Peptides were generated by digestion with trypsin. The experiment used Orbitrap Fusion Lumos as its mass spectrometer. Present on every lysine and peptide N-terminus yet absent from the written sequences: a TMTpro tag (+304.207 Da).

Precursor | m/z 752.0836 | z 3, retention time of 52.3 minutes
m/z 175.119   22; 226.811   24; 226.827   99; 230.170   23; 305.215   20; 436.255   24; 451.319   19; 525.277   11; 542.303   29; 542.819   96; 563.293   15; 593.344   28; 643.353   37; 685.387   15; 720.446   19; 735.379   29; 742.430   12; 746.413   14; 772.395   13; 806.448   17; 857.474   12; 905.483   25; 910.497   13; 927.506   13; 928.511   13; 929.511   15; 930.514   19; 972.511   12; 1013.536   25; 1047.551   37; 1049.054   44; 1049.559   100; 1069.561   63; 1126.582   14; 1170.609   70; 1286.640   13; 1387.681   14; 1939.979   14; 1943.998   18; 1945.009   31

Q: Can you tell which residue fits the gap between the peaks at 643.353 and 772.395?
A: gap=129.042; residue=glutamate (E); residue mass=129.043

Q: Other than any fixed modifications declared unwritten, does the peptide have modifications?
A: Negative.

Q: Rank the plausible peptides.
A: MKTDTPSLETPQAAR (prob. 99%)

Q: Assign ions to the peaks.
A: 175.12 is y1+; 305.22 is intact tag; 436.26 is b1+; 525.28 is y5-NH3+; 542.30 is y5+; 542.82 is b4++; 593.34 is b5++; 643.35 is y6+; 685.39 is b7++; 746.41 is p-NH3+++; 772.40 is y7+; 806.45 is b9++; 972.51 is y9+; 1069.56 is y10+; 1170.61 is y11+

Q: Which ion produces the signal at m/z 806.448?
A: For m/z 806.448, the assignment is b9++: the first 9 residues (MKTDTPSLE), charge 2+.

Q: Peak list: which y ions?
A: y1, y5, y6, y7, y9, y10 and y11.

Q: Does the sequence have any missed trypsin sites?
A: 1: after K2.